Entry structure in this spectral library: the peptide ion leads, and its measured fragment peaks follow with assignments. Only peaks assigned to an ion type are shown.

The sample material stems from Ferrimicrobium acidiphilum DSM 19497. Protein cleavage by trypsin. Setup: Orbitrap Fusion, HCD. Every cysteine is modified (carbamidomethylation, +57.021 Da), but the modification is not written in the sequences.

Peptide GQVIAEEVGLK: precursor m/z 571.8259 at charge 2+
1. 129.101:0.09 "y1-H2O"
2. 147.113:0.11 "y1"
3. 169.061:0.27 "b2-NH3"
4. 186.087:0.89 "b2"
5. 285.156:0.32 "b3"
6. 317.221:0.16 "y3"
7. 545.336:0.16 "y5"
8. 674.371:0.15 "y6"
9. 745.412:0.67 "y7"
10. 858.495:1.00 "y8"
11. 957.564:0.54 "y9"
How sure: 0.99

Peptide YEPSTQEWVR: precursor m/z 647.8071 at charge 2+
1. 136.075:0.19 "immonium Y"
2. 157.097:0.05 "int(PS-CO)"
3. 175.119:0.06 "y1"
4. 185.092:0.05 "int(PS)"
5. 265.118:0.34 "a2"
6. 274.187:0.05 "y2"
7. 293.113:0.17 "b2"
8. 400.705:0.03 "y6-H2O++"
9. 409.712:0.03 "y6++"
10. 414.198:0.02 "int(PSTQ)"
11. 460.267:0.05 "y3"
12. 492.751:0.05 "y8-H2O++"
13. 501.754:0.85 "y8++"
14. 589.309:0.08 "y4"
15. 700.341:0.02 "y5-NH3"
16. 717.368:0.11 "y5"
17. 800.409:0.02 "y6-H2O"
18. 818.416:0.26 "y6"
19. 887.437:0.03 "y7-H2O"
20. 888.427:0.02 "y7-NH3"
21. 905.448:0.32 "y7"
22. 985.476:0.02 "y8-NH3"
23. 1002.501:1.00 "y8"
How sure: 0.99

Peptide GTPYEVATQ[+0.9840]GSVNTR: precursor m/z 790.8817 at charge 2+
1. 233.127:0.10 "int(PY-CO)"
2. 261.122:0.14 "int(PY)"
3. 276.167:0.04 "y2"
4. 390.165:0.22 "int(PYE)"
5. 390.207:0.04 "y3"
6. 489.234:0.20 "int(PYEV)"
7. 530.224:0.11 "b5-H2O"
8. 548.235:0.07 "b5"
9. 560.276:0.07 "int(PYEVA)"
10. 576.310:0.06 "y5"
11. 629.294:0.14 "b6-H2O"
12. 633.333:0.40 "y6"
13. 647.301:0.08 "b6"
14. 700.333:0.08 "b7-H2O"
15. 702.841:0.24 "y13-H2O++"
16. 711.847:1.00 "y13++"
17. 718.342:0.07 "b7"
18. 762.375:0.29 "y7"
19. 781.878:0.21 "parent-H2O++"
20. 845.411:0.05 "y8-H2O"
21. 863.422:0.67 "y8"
22. 916.446:0.08 "y9-H2O"
23. 934.461:1.00 "y9"
24. 1033.528:0.59 "y10"
25. 1162.570:0.38 "y11"
26. 1422.685:0.09 "y13"
How sure: 0.99

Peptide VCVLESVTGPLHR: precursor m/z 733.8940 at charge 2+
1. 232.112:0.20 "a2"
2. 260.107:0.73 "b2"
3. 268.167:0.34 "int(GPL)"
4. 342.204:0.25 "int(VLE)"
5. 359.176:0.61 "b3"
6. 579.337:0.38 "y5"
7. 680.387:0.91 "y6"
8. 684.360:0.29 "y12++"
9. 779.453:0.31 "y7"
10. 866.490:0.96 "y8"
11. 995.533:1.00 "y9"
12. 1108.614:0.93 "y10"
13. 1207.679:0.76 "y11"
14. 1208.674:0.78 "y11 isotope"
How sure: 0.99